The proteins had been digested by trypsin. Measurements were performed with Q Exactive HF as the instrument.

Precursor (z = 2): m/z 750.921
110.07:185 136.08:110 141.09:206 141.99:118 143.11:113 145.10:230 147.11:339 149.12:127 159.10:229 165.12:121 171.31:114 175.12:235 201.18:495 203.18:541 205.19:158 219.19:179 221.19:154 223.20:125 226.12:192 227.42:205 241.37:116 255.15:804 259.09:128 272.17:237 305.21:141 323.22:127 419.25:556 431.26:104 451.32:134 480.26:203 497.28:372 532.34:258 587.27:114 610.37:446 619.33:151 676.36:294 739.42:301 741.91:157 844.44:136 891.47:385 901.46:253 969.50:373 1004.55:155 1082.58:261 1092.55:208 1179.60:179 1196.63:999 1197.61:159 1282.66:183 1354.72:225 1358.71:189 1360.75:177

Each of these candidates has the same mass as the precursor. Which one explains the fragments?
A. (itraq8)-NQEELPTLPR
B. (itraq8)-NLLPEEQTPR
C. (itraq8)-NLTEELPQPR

(itraq8)-NLTEELPQPR (C). Matching the b and y ions to the spectrum gives 5 for A, 6 for B and 11 for C.

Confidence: 99%
Peak labels: 175.12 = y1, 272.17 = y2, 497.28 = y4, 610.37 = y5, 739.42 = y6, 969.50 = y8, 1082.58 = y9, 419.25 = b1, 532.34 = b2, 891.47 = b5, 1004.55 = b6, 255.15 = y2-NH3, 480.26 = y4-NH3, 741.91 = precursor-H2O 2+